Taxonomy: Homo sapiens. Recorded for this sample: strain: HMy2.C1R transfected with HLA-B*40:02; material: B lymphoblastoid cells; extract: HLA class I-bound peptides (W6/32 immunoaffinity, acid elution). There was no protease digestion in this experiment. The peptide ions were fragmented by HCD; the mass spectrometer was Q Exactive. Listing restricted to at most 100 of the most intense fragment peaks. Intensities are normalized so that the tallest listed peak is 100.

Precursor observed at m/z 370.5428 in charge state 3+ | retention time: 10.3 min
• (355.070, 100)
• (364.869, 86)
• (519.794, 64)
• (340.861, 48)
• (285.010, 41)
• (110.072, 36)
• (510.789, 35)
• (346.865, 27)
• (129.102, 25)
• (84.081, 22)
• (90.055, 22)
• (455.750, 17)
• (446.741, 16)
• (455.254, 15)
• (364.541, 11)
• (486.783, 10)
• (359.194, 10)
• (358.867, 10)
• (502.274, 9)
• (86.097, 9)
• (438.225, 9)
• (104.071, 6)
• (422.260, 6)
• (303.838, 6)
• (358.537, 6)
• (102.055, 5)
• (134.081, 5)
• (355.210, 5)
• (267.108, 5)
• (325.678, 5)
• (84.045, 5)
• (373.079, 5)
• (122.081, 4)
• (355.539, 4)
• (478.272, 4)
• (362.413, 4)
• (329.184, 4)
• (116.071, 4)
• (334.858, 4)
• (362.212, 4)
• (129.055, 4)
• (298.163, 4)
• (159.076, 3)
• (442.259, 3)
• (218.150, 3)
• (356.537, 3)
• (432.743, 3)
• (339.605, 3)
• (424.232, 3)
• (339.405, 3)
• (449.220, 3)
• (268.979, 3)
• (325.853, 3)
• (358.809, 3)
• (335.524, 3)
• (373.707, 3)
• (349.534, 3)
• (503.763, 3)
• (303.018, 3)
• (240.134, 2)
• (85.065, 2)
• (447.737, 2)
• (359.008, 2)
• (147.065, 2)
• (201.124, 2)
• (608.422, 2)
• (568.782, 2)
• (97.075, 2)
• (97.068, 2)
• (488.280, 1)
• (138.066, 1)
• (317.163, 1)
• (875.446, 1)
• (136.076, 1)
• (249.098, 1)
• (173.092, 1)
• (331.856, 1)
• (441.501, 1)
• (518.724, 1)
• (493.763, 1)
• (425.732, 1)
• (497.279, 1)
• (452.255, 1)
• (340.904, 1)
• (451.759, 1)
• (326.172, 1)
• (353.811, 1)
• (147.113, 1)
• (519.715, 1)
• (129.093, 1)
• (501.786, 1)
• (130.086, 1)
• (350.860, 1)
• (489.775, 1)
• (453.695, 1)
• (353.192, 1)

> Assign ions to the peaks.
E-H2O immonium at 84.045, K-NH3 immonium at 84.081, L/I immonium at 86.097, y1 at 90.055, E immonium at 102.055, H immonium at 110.072, y2-NH3 at 201.124, y2 at 218.150, b2-H2O at 249.098, b2 at 267.108, b5-NH3++ at 317.163, b5++ at 325.678, y3-H2O at 329.184, p-H2O+++ at 364.541, p-NH3+++ at 364.869, b6-NH3++ at 373.707, y7++ at 422.260, b7-NH3++ at 438.225, b7++ at 446.741, y8-NH3++ at 478.272, y8++ at 486.783, b8-H2O++ at 501.786, b8-NH3++ at 502.274, b8++ at 510.789, b7-NH3 at 875.446

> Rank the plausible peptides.
HERARIEKA, probability 98%

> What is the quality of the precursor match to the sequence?
From the calculated m/z, 370.5440, an error of -3.2 ppm follows.

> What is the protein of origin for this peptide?
Protein kinase C and casein kinase substrate in neurons protein 2 (PACSIN2, Q9UNF0), residues 46 to 54.

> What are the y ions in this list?
y1, y2, y7 and y8.

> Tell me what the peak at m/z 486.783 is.
The identity of the m/z 486.783 peak is y8++: the last 8 residues (ERARIEKA), charge 2+.